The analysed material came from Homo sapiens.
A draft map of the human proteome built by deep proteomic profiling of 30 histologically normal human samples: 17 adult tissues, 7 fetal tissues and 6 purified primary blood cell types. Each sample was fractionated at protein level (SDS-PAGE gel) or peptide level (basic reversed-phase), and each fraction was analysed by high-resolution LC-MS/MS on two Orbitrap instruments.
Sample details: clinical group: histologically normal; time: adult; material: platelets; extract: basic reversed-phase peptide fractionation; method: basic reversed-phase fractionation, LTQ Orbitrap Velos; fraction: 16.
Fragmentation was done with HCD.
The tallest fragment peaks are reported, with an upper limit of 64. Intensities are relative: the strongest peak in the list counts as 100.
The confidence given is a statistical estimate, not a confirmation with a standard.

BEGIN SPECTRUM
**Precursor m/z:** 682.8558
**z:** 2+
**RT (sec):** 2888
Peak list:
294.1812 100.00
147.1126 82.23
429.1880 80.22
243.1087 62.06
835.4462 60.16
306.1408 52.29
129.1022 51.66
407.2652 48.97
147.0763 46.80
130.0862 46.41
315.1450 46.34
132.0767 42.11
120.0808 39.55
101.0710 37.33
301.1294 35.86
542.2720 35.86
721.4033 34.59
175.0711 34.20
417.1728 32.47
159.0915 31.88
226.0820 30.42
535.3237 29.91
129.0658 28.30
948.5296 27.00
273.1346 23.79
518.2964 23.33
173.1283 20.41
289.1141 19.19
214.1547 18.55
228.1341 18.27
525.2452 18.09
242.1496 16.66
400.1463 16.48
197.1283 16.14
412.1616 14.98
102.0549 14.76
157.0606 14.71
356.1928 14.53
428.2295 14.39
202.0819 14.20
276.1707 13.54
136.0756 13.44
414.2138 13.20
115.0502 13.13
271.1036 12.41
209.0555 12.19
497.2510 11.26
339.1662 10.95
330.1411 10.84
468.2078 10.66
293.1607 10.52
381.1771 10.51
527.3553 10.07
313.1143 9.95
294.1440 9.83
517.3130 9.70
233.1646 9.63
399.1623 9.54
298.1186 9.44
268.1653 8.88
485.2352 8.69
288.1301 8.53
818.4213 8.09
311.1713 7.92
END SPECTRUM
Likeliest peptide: SSNQINWQIFK
Assignment confidence: almost certain
Elemental formula: C62H93N17O18 | Theoretical neutral mass: 1363.6884 Da | Organism: Homo sapiens | Precursor neutral mass: 1363.697 Da | Order taken from the database: none
Assigned peaks: 101.0710 (immonium Q); 120.0808 (immonium F); 129.1022 (y1-H2O); 130.0862 (y1-NH3); 147.0763 (a2); 147.1126 (y1); 157.0606 (b2-H2O); 159.0915 (immonium W); 175.0711 (b2); 202.0819 (internal SN); 214.1547 (internal QI-CO); 228.1341 (internal IN); 242.1496 (internal QI); 243.1087 (internal NQ); 271.1036 (b3-H2O); 273.1346 (internal NW-CO); 276.1707 (y2-H2O); 289.1141 (b3); 294.1812 (y2); 301.1294 (internal NW); 315.1450 (internal WQ); 330.1411 (internal SNQ); 356.1928 (internal NQI); 399.1623 (b4-H2O); 400.1463 (b4-NH3); 407.2652 (y3); 414.2138 (internal INW); 417.1728 (b4); 428.2295 (internal WQI); 429.1880 (internal NWQ); 517.3130 (y4-H2O); 518.2964 (y4-NH3); 535.3237 (y4); 542.2720 (internal QINW); 721.4033 (y5); 818.4213 (y6-NH3); 835.4462 (y6); 948.5296 (y7)